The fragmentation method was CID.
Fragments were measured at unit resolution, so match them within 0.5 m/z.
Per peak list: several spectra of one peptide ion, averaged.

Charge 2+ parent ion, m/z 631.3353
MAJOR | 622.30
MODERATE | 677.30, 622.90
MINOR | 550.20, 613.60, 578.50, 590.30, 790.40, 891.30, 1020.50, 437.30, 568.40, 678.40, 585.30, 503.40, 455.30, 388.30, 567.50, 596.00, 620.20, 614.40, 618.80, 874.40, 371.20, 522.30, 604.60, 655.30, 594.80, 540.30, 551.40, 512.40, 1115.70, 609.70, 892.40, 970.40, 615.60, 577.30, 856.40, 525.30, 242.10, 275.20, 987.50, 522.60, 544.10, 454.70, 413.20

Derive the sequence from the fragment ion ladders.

In neutral form, the 2+ precursor at m/z 631.3353 has a mass of 1260.656 Da.

In the y series, reading runs from the C-terminus and begins at water plus a proton (19.018):
y2 275.20: +256.18 = tentatively K/Q + K/Q
y3 388.30: +113.10 = L/I
y4 503.40: +115.10 = D
y5 590.30: +86.90 = S
y6 677.30: +87.00 = S
y7 790.40: +113.10 = L/I
y9 1020.50: +230.10 = a gap that fits D + D, or E + T, or M + V (order open)
Remainder from the last y ion to MH+: 241.16 = a gap that fits K/Q + L/I (order open)

b ions read from the N-terminal end; the starting point is a proton (1.007):
b? 585.30: +584.29 = an unread stretch
b? 987.50: +402.20 = an unread stretch
Difference between MH+ less water and the last b ion: 256.15 = tentatively K/Q + K/Q

The steps fix {241.16}{230.10}LSSDL{256.18}, where a mass stands for residues that they leave open. Any L could be I.

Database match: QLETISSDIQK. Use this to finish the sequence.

Gap 241.16 -> QL (241.143)
Gap 230.10 -> ET (230.090)
Gap 256.18 -> QK (256.154)
Whole peptide: calculated 1260.656 Da, measured 1260.656.

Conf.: 0.99
What each peak is: 275.20 (y2), 388.30 (y3), 437.30 (y8-H2O(2+)), 455.30 (b4-NH3), 503.40 (y4), 567.50 (y10(2+)), 568.40 (b5-NH3), 585.30 (b5), 590.30 (y5), 622.30 (parent-H2O(2+)), 677.30 (y6), 678.40 (y6+i), 790.40 (y7), 987.50 (b9), 1020.50 (y9)